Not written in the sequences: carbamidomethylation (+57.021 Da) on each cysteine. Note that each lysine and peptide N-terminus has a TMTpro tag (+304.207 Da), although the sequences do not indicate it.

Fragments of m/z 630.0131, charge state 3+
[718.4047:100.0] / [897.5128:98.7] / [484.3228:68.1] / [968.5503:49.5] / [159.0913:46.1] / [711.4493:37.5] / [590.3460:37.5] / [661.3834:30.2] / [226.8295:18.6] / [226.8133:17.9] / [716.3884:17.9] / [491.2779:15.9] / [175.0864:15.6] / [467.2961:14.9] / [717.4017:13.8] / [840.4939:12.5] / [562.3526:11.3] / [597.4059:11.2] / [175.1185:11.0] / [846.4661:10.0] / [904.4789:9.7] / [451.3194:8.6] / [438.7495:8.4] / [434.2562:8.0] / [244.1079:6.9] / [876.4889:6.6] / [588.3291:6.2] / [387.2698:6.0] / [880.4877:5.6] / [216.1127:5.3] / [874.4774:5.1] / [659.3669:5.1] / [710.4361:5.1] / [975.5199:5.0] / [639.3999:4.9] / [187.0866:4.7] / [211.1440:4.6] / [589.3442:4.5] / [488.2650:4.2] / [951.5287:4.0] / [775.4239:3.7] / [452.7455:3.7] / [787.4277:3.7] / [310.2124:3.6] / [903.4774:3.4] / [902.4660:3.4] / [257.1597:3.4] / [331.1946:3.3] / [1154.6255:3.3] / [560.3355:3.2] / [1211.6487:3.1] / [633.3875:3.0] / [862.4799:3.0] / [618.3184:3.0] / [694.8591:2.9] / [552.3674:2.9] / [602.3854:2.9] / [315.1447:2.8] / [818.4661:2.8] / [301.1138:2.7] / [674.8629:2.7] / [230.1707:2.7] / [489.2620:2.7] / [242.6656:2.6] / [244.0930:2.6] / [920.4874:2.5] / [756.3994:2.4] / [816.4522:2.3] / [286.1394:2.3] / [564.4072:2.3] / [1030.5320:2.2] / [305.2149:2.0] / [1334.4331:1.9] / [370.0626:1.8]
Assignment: EGVAGWSGENLPLVR (confidence 99%)
PTMs: only the fixed ones; Chemical formula: C78[13C]7H135N21[15N]2O25; Error: -0.0 ppm; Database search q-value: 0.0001; Measured neutral mass: 1887.017 Da
Marked peaks: 159.0913 -> immonium W, 175.1185 -> y1, 211.1440 -> LP internal, 216.1127 -> GW-CO internal, 242.6656 -> y4^2, 244.0930 -> EN internal, 244.1079 -> GW internal, 257.1597 -> y2-NH3, 301.1138 -> GEN internal, 305.2149 -> cleaved tag, 310.2124 -> PLV internal, 315.1447 -> AGW internal, 387.2698 -> y3, 434.2562 -> b1, 467.2961 -> y4-NH3, 484.3228 -> y4, 491.2779 -> b2, 562.3526 -> a3, 590.3460 -> b3, 597.4059 -> y5, 633.3875 -> a4, 661.3834 -> b4, 711.4493 -> y6, 718.4047 -> b5, 840.4939 -> y7, 876.4889 -> a6, 880.4877 -> y8-NH3, 897.5128 -> y8, 904.4789 -> b6, 1030.5320 -> b8-H2O

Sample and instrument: The proteins had been digested by trypsin. Spectrometer: Orbitrap Fusion Lumos.